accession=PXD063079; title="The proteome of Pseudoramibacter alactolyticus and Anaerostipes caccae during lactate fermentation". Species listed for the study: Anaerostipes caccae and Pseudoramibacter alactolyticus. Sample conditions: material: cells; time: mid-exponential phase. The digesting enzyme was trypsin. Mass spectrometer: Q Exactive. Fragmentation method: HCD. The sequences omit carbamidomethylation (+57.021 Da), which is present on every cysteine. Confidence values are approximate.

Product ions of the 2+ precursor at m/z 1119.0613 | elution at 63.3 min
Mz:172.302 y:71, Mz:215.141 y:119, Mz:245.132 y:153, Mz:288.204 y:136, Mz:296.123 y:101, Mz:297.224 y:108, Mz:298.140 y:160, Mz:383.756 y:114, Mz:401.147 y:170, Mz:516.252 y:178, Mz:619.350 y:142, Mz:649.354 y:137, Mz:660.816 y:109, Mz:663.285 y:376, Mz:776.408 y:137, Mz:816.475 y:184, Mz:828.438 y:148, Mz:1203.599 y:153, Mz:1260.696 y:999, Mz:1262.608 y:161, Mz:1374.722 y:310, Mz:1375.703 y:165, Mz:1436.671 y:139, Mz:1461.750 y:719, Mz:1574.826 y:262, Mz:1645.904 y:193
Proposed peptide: MLSEMAISNPEAFTALVDVAK
Assignment confidence: fairly high
Modified residues: none
Calculated monoisotopic mass: 2236.1119 Da
Explained intensity: 59%
Bond coverage: 7 of 20
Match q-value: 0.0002
Neutral mass: 2236.108 Da
Peak identities:
ion	m/z
b2	245.132
int. PEA	298.140
b6	663.285
y8	816.475
y12	1260.696
y13	1374.722
y14	1461.750
y15	1574.826
y16	1645.904